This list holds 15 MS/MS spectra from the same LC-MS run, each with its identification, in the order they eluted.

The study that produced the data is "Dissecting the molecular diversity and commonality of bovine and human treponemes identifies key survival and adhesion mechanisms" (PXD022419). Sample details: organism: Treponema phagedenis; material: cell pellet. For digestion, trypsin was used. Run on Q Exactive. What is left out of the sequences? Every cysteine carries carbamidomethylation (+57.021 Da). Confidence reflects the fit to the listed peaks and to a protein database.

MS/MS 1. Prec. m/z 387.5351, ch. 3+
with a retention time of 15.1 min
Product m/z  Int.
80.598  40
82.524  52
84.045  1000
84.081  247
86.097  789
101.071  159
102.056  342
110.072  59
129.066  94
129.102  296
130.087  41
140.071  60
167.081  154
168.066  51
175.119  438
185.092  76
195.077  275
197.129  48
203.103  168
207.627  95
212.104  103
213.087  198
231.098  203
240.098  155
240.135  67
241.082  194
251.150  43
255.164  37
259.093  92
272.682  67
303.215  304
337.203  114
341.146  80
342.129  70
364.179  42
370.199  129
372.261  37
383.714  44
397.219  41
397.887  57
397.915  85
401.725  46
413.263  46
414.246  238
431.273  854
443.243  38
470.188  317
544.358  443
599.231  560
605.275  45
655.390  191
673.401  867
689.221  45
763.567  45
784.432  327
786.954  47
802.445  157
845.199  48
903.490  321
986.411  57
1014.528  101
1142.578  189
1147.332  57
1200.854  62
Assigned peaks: 84.05 = E-H2O immonium, 84.08 = K-NH3 immonium, 86.10 = L/I immonium, 101.07 = a1, 102.06 = E immonium, 175.12 = y1, 203.10 = internal-ET-CO, 207.63 = y3-NH3²⁺, 213.09 = internal-ET-H2O, 231.10 = internal-ET, 240.10 = b2-H2O, 241.08 = b2-NH3, 259.09 = internal-EE, 272.68 = y4²⁺, 303.22 = y2, 337.20 = y5²⁺, 341.15 = b3-H2O, 342.13 = b3-NH3, 401.73 = y6²⁺, 413.26 = y3-H2O, 414.25 = y3-NH3, 431.27 = y3, 443.24 = y7-H2O²⁺, 470.19 = b4-H2O, 544.36 = y4, 599.23 = b5-H2O, 655.39 = y5-H2O, 673.40 = y5, 784.43 = y6-H2O, 802.45 = y6, 903.49 = y7, 1014.53 = y8-H2O
Best match: QETEEIQKR
Certainty: 99%
PTMs: none
Observed mass: 1159.583 Da
Stretches of unproven order: Q1-E2

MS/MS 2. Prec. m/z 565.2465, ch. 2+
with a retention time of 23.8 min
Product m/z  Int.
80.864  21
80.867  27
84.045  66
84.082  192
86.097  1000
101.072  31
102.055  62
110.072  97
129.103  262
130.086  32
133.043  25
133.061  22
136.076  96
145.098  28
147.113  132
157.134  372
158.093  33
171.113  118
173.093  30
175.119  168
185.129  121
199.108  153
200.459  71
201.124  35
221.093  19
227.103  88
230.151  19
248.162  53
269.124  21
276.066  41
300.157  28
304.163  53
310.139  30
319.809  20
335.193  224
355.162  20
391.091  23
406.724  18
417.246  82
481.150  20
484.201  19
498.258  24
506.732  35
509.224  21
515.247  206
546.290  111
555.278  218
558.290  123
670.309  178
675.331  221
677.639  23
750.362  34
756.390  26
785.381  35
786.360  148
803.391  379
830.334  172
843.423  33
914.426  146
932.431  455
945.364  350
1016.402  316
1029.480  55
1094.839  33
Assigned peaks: 84.08 = K-NH3 immonium, 86.10 = L/I immonium, 129.10 = y1-H2O, 130.09 = y1-NH3, 133.04 = C(cam) immonium, 136.08 = Y immonium, 147.11 = y1, 157.13 = a2, 185.13 = b2, 221.09 = internal-GY, 230.15 = y2-H2O, 248.16 = y2, 276.07 = internal-DC, 300.16 = b3, 335.19 = y3, 391.09 = internal-DCD, 498.26 = y4, 555.28 = y5, 670.31 = y6, 830.33 = y7, 945.36 = y8, 1016.40 = y9
Best match: LADCDGYSTK
Certainty: 99%
PTMs: only the fixed ones
From protein: Signal peptide peptidase SppA (sppA, A0A0B7GW95)
Observed mass: 1128.478 Da
Stretches of unproven order: none
Likely interfering peptide: TPEQEEIER [z=2] - 175.12 = y1, 199.11 = b2, 304.16 = y2, 417.25 = y3, 546.29 = y4, 675.33 = y5, 803.39 = y6, 932.43 = y7

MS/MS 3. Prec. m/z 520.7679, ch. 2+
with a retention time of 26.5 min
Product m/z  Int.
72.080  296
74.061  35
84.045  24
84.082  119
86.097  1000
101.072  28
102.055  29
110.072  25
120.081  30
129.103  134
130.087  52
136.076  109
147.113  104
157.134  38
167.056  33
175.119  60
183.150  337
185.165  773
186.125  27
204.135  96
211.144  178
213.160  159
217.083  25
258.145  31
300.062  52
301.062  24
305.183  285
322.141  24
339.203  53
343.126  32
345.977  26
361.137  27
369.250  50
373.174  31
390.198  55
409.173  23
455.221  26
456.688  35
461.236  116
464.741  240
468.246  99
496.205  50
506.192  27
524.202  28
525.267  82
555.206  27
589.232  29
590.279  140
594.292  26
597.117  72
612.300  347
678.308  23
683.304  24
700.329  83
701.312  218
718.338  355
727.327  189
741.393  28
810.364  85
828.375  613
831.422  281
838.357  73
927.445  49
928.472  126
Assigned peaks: 72.08 = V immonium, 74.06 = T immonium, 84.08 = K-NH3 immonium, 86.10 = L/I immonium, 129.10 = y1-H2O, 130.09 = y1-NH3, 136.08 = Y immonium, 147.11 = y1, 185.17 = a2, 186.13 = y2-H2O, 204.14 = y2, 213.16 = b2, 217.08 = internal-TD, 305.18 = y3, 322.14 = internal-GYT, 361.14 = internal-TDSG, 409.17 = internal-SGYT, 455.22 = y9-H2O²⁺, 468.25 = y4, 525.27 = y5, 594.29 = y6-H2O, 612.30 = y6, 718.34 = b7-H2O, 727.33 = y7, 810.36 = y8-H2O, 828.38 = y8, 927.45 = y9
Best match: LVTDSGYTGK
Certainty: 99%
PTMs: none
Observed mass: 1039.521 Da
Stretches of unproven order: none

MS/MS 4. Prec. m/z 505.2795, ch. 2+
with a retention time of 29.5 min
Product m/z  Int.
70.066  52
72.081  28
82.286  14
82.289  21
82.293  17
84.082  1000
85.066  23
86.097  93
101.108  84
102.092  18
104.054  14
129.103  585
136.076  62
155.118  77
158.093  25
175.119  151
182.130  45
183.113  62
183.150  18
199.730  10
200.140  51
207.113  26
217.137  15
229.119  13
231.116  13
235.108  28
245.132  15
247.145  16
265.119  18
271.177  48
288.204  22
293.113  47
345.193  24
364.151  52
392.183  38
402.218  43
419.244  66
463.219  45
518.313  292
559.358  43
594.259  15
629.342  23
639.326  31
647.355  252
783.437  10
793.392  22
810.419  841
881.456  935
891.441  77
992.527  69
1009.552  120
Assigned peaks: 72.08 = V immonium, 84.08 = K-NH3 immonium, 86.10 = L/I immonium, 101.11 = a1, 104.05 = M immonium, 136.08 = Y immonium, 158.09 = y1-NH3, 175.12 = y1, 182.13 = b2-H2O, 183.11 = b2-NH3, 200.14 = b2, 207.11 = internal-AY-CO, 217.14 = internal-MI-CO, 229.12 = internal-EV, 231.12 = internal-VM, 235.11 = internal-AY, 245.13 = internal-MI, 265.12 = internal-YE-CO, 271.18 = y2-NH3, 288.20 = y2, 293.11 = internal-YE, 345.19 = b3-H2O, 364.15 = internal-AYE, 392.18 = internal-YEV, 402.22 = y3-NH3, 419.24 = y3, 463.22 = internal-AYEV, 518.31 = y4, 629.34 = y5-H2O, 647.36 = y5, 793.39 = y6-NH3, 810.42 = y6, 881.46 = y7, 1009.55 = parent
Best match: KAYEVMIR
Certainty: 99%
PTMs: none
Observed mass: 1008.544 Da
Stretches of unproven order: none

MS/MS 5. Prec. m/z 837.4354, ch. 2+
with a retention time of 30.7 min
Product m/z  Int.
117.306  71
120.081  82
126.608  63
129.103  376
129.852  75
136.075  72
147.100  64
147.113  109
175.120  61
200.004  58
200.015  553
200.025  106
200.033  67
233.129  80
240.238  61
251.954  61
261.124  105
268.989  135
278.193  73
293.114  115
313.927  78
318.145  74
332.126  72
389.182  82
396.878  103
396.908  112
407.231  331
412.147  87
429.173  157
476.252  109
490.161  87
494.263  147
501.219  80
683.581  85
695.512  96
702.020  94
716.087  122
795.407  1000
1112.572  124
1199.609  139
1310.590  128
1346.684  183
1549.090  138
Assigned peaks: 120.08 = F immonium, 129.10 = y1-H2O, 136.08 = Y immonium, 147.11 = y1, 389.18 = internal-PGFS, 407.23 = y3, 476.25 = b4, 494.26 = y4, 795.41 = y7, 1346.68 = b13-H2O
Best match: KAEFSTSKPGFSPYK
Certainty: 90%
PTMs: none
Observed mass: 1672.856 Da
Stretches of unproven order: K1-F4, S5-K8, P9-F11, P13-Y14

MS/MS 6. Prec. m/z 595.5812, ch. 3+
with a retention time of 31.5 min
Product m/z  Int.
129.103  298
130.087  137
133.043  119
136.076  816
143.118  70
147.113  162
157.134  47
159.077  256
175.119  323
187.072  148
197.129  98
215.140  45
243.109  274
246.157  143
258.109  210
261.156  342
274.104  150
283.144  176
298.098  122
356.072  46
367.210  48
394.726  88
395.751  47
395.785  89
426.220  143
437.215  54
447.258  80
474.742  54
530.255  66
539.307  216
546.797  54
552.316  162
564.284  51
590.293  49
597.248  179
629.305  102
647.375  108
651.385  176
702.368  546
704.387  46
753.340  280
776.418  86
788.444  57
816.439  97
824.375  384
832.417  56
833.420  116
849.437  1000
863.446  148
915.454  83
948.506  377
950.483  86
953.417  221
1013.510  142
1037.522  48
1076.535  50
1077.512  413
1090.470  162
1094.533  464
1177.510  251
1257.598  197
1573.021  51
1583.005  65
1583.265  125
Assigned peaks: 133.04 = C(cam) immonium, 136.08 = Y immonium, 175.12 = y1, 258.11 = internal-EAG, 283.14 = a2, 437.22 = y3, 597.25 = y4, 753.34 = y6, 824.38 = y7, 953.42 = y8, 1090.47 = y9, 1177.51 = y10
Best match: YFCHSHEAGVCFDR
Certainty: 99%
PTMs: only the fixed ones
From protein: Aldose 1-epimerase (mro, A0A0B7GTY7)
Observed mass: 1783.722 Da
Stretches of unproven order: Y1-H4, G9-V10, F12-D13

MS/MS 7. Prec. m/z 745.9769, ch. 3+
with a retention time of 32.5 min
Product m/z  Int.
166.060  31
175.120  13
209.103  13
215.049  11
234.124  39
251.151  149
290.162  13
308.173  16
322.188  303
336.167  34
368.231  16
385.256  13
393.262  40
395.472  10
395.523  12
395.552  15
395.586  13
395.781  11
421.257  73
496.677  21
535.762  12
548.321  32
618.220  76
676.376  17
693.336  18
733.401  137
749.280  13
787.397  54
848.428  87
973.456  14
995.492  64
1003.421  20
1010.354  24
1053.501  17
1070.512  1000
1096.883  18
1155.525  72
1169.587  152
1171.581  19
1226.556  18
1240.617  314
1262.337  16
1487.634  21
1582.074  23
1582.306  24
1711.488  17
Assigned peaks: 175.12 = y1, 368.23 = y3-NH3, 385.26 = y3, 496.68 = b9-H2O²⁺, 548.32 = y4, 676.38 = y5, 733.40 = y6, 749.28 = b7, 848.43 = y7, 995.49 = y8, 1010.35 = b9, 1155.53 = y9, 1226.56 = y10, 1487.63 = y12
Best match: ACGGEHHCTACFDGQYPIR
Certainty: 99%
PTMs: only the fixed ones
From protein: Amidophosphoribosyltransferase (purF, A0A0B7GYQ4)
Observed mass: 2234.909 Da
Stretches of unproven order: A1-H7, C8-T9, P17-I18
Likely interfering peptide: IHAVPGEGPEELSR [z=2] - 251.15 = b2, 322.19 = b3, 421.26 = b4, 787.40 = y7, 973.46 = y9, 1070.51 = y10, 1169.59 = y11, 1240.62 = y12

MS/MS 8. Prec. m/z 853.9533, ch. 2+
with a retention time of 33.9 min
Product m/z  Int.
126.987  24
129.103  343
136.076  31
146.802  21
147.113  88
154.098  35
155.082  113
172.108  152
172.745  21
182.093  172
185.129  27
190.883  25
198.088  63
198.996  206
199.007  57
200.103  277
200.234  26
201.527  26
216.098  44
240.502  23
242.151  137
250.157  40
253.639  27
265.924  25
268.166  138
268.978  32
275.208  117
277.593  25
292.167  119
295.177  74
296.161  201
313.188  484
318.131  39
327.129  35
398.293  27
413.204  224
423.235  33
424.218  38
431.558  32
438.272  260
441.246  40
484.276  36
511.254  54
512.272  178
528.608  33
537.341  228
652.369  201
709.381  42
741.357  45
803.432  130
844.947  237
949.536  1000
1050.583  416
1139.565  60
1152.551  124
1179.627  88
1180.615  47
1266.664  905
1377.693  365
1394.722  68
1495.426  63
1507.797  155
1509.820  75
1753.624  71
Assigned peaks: 129.10 = y1-H2O, 136.08 = Y immonium, 147.11 = y1, 172.11 = a2, 182.09 = b2-H2O, 185.13 = internal-AI, 198.09 = internal-QS-H2O, 200.10 = b2, 216.10 = internal-QS, 242.15 = internal-IQ, 275.21 = y2, 292.17 = internal-YK, 295.18 = b3-H2O, 296.16 = b3-NH3, 313.19 = b3, 318.13 = internal-SET, 413.20 = internal-PTVD, 423.24 = b4-H2O, 424.22 = b4-NH3, 438.27 = y3, 441.25 = b4, 511.25 = b5-NH3, 512.27 = internal-PTVDV, 537.34 = y4, 652.37 = y5, 844.95 = parent-H2O²⁺, 949.54 = y8, 1050.58 = y9, 1152.55 = b11-H2O, 1179.63 = y10, 1266.66 = y11, 1377.69 = y12-NH3, 1394.72 = y12, 1507.80 = y13
Best match: QAIQSETPTVDVYKK
Certainty: 99%
PTMs: none
From protein: Cache domain protein (TPHV1_210084, A0A0B7GYV9)
Observed mass: 1705.892 Da
Stretches of unproven order: Q1-A2, P8-V10

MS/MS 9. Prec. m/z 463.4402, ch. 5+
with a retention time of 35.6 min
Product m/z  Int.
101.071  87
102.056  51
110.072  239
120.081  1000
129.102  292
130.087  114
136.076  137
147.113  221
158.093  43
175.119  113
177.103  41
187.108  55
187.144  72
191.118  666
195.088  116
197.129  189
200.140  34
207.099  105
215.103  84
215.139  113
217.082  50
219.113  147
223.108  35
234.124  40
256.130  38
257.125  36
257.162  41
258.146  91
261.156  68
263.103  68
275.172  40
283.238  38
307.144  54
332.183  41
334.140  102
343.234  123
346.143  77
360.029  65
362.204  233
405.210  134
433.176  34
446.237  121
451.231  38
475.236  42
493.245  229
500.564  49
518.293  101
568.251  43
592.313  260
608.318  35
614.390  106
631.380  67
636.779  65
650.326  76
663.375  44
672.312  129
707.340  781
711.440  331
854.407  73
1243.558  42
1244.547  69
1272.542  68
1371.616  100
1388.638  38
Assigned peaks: 101.07 = Q immonium, 102.06 = E immonium, 110.07 = H immonium, 158.09 = y1-NH3, 175.12 = y1, 195.09 = b2, 263.10 = b5²⁺, 405.21 = y3, 518.29 = y4, 631.38 = y5
Best match: HGSNEKDTGHAHVQIALLTER
Certainty: 90%
PTMs: none
From protein: Small ribosomal subunit protein uS15 (rpsO, A0A0B7GVZ7)
Observed mass: 2312.165 Da
Stretches of unproven order: H1-G2, S3-E5, K6-A16, T19-E20

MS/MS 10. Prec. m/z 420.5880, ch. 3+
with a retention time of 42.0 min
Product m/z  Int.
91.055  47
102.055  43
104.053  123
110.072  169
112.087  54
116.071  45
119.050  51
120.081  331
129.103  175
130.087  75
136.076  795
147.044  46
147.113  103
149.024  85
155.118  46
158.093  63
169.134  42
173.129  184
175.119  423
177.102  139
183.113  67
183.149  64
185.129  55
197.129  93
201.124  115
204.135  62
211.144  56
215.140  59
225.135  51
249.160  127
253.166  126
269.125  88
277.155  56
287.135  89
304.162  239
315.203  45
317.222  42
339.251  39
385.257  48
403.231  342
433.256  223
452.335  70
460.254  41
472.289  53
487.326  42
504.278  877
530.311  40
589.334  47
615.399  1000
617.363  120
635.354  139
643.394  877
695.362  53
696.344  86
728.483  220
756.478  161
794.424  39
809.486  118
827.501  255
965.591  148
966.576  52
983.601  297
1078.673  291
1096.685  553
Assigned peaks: 102.06 = E immonium, 112.09 = R-NH3 immonium, 136.08 = Y immonium, 158.09 = y1-NH3, 173.13 = internal-TV-CO, 175.12 = y1, 183.11 = internal-TV-H2O, 183.15 = internal-PL-CO, 197.13 = internal-LT-H2O, 201.12 = internal-TV, 211.14 = internal-PL, 215.14 = internal-LT, 249.16 = a2, 277.16 = b2, 287.14 = y2-NH3, 304.16 = y2, 403.23 = y3, 433.26 = b3, 504.28 = y4, 530.31 = b4, 615.40 = a5, 617.36 = y5, 643.39 = b5, 728.48 = a6, 756.48 = b6, 809.49 = y7-H2O, 827.50 = y7, 965.59 = y8-H2O, 966.58 = y8-NH3, 983.60 = y8, 1078.67 = y9-H2O, 1096.69 = y9
Best match: YLRPLLTVER
Certainty: 95%
PTMs: none
Observed mass: 1258.742 Da
Stretches of unproven order: none

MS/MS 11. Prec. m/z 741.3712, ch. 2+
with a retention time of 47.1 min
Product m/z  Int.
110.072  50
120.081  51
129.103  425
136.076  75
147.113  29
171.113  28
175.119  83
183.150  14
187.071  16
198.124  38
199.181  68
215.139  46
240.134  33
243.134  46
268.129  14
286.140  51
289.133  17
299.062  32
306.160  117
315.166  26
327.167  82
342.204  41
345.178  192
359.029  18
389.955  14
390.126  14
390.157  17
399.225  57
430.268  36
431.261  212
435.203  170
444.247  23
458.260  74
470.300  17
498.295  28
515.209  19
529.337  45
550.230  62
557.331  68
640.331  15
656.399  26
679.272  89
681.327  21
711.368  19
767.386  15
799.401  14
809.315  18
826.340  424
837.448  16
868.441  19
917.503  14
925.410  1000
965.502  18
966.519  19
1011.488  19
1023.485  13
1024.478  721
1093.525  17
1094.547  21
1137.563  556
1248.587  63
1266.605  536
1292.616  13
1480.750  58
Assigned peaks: 120.08 = F immonium, 175.12 = y1, 198.12 = b2-H2O, 215.14 = internal-EL-CO, 243.13 = internal-EL, 289.13 = y2-NH3, 306.16 = y2, 327.17 = b3-H2O, 342.20 = internal-ELV, 345.18 = b3, 430.27 = a4, 435.20 = y3, 458.26 = b4, 470.30 = internal-KELV, 529.34 = a5, 550.23 = y4, 557.33 = b5, 656.40 = b6, 679.27 = y5, 809.32 = y6-NH3, 826.34 = y6, 925.41 = y7, 1024.48 = y8, 1137.56 = y9, 1248.59 = y10-H2O, 1266.61 = y10
Best match: SKELVVFEDEMR
Certainty: 99%
PTMs: none
From protein: Sulfide dehydrogenase subunit beta (sudB, A0A0B7GTU7)
Observed mass: 1480.728 Da
Stretches of unproven order: S1-K2

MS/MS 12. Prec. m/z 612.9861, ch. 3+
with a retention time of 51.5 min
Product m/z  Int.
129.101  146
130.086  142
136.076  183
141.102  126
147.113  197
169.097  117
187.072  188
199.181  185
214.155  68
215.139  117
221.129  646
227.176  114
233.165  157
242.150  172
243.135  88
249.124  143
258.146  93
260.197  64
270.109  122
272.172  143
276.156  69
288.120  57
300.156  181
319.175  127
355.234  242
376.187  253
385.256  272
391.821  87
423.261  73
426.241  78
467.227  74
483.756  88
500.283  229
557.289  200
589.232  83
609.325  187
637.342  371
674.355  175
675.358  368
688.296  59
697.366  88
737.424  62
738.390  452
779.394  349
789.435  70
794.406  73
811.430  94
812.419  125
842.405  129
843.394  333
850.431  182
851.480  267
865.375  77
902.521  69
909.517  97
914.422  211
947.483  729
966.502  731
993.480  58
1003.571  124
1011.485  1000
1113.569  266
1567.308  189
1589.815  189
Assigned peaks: 129.10 = y1-H2O, 130.09 = y1-NH3, 136.08 = Y immonium, 147.11 = y1, 199.18 = a2, 227.18 = b2, 260.20 = y2, 270.11 = internal-GET-H2O, 288.12 = internal-GET, 300.16 = internal-LGE, 355.23 = b3, 423.26 = y3, 589.23 = internal-PASM[+15.9949]GE, 609.33 = y5, 737.42 = b7-H2O, 779.39 = y7-CH4SO, 843.39 = y7, 850.43 = y8-CH4SO, 914.42 = y8, 947.48 = y9-CH4SO, 993.48 = y9-H2O, 1011.49 = y9
Best match: ILQLGETAPASM[+15.9949]GEYLK
Certainty: 99%
PTMs: oxidation on M12
From protein: Antigen TyF1 (FUT82_14230, A0A0B7GSH7)
Observed mass: 1835.936 Da
Stretches of unproven order: L4-A8, S11-M12, G13-E14
Likely interfering peptide: IFDLTHDIPR [z=2] - 272.17 = y2, 376.19 = b3, 385.26 = y3, 500.28 = y4, 637.34 = y5, 738.39 = y6, 842.41 = b7, 851.48 = y7, 966.50 = y8, 1113.57 = y9

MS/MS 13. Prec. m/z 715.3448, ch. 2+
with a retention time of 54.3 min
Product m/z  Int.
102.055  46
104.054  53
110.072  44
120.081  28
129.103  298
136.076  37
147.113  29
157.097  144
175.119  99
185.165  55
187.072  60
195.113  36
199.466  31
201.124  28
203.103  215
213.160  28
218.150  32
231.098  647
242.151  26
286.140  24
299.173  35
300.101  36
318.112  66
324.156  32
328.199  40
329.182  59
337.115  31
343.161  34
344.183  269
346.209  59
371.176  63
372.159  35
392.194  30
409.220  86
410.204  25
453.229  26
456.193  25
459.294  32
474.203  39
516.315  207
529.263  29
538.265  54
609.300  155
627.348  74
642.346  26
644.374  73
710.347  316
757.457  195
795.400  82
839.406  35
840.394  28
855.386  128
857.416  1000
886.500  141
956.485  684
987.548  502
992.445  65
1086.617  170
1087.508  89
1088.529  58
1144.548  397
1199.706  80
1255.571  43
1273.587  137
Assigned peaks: 102.06 = E immonium, 104.05 = M immonium, 120.08 = F immonium, 129.10 = a2, 136.08 = Y immonium, 157.10 = b2, 175.12 = y1, 187.07 = internal-EG, 286.14 = b3, 300.10 = internal-EGM-H2O, 318.11 = internal-EGM, 343.16 = b4, 392.19 = y3-NH3, 409.22 = y3, 456.19 = b5-H2O, 474.20 = b5, 538.27 = y4, 609.30 = y5, 710.35 = y6, 839.41 = y7-H2O, 840.39 = y7-NH3, 857.42 = y7, 956.49 = y8, 1144.55 = y10, 1255.57 = b12, 1273.59 = y11
Best match: GVEGMVFTAEYAR
Certainty: 99%
PTMs: none
From protein: CTP synthase (pyrG, A0A0B7GX09)
Observed mass: 1428.675 Da
Stretches of unproven order: G1-V2, Y11-A12
Likely interfering peptide: TELVTELQGLQAK [z=2] - 147.11 = y1, 218.15 = y2, 231.10 = b2, 344.18 = b3, 346.21 = y3, 459.29 = y4, 516.32 = y5, 644.37 = y6, 757.46 = y7, 886.50 = y8, 987.55 = y9, 1086.62 = y10, 1199.71 = y11

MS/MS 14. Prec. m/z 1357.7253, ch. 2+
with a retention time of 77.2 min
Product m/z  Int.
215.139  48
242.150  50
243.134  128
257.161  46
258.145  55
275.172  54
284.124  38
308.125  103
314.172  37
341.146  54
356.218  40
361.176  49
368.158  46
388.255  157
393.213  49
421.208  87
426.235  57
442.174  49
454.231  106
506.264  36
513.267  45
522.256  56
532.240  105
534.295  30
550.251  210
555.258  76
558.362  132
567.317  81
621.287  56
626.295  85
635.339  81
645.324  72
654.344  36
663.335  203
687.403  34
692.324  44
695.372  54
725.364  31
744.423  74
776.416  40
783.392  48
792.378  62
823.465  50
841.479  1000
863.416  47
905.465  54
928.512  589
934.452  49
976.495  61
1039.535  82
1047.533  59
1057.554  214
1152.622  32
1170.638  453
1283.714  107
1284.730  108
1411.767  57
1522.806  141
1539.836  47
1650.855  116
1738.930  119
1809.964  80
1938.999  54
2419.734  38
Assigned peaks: 215.14 = a2, 242.15 = internal-QI, 243.13 = b2, 257.16 = y2-H2O, 258.15 = y2-NH3, 275.17 = y2, 284.12 = internal-PGE, 308.13 = internal-SGY, 314.17 = internal-IEA, 341.15 = internal-PGEG, 356.22 = b3, 388.26 = y3, 421.21 = internal-ISGY, 454.23 = internal-PGEGI, 558.36 = y5, 567.32 = internal-PGEGII, 635.34 = a6, 645.32 = b6-H2O, 663.34 = b6, 687.40 = y6, 744.42 = y7, 776.42 = b7, 823.47 = y8-H2O, 841.48 = y8, 905.47 = b8, 928.51 = y9, 976.50 = b9, 1039.54 = y10-H2O, 1047.53 = b10, 1057.55 = y10, 1152.62 = y11-H2O, 1170.64 = y11, 1283.71 = y12, 1411.77 = y13, 1522.81 = y14-NH3, 1539.84 = y14, 1650.86 = y15-NH3, 1738.93 = y16, 1809.96 = y17, 1939.00 = y18
Best match: IEISGYIEAAQQQILESPGEGIIQK
Certainty: 99%
PTMs: none
From protein: Efflux RND transporter periplasmic adaptor subunit (FUT82_12195, A0A0B7GRZ7)
Observed mass: 2713.436 Da
Stretches of unproven order: I1-E2, S4-Y6, G21-I22, Q24-K25

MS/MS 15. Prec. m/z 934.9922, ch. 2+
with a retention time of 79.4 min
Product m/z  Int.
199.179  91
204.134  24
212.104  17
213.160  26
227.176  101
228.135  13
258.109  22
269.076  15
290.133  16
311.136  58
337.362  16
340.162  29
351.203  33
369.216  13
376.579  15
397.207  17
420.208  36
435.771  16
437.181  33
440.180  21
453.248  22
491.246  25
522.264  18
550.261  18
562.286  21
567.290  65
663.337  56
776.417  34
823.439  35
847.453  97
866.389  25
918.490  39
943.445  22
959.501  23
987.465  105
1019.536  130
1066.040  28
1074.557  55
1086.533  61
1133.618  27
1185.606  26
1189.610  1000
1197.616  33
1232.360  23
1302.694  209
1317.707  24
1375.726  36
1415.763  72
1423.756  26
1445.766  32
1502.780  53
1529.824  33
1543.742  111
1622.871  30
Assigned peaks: 199.18 = internal-LL-CO, 212.10 = b2, 227.18 = internal-LL, 228.14 = internal-NL, 340.16 = b3, 437.18 = b4-NH3, 453.25 = internal-PQNL, 550.26 = b5-NH3, 567.29 = b5, 866.39 = y8, 1189.61 = y11, 1302.69 = y12, 1529.82 = y14
Best match: NPQNLLPIIMETAAGMR
Certainty: 90%
PTMs: none
From protein: UDP-glucose 4-epimerase (galE, A0AAE6IVK3)
Observed mass: 1867.970 Da
Stretches of unproven order: N1-P2, N4-L5, P7-I9, M10-R17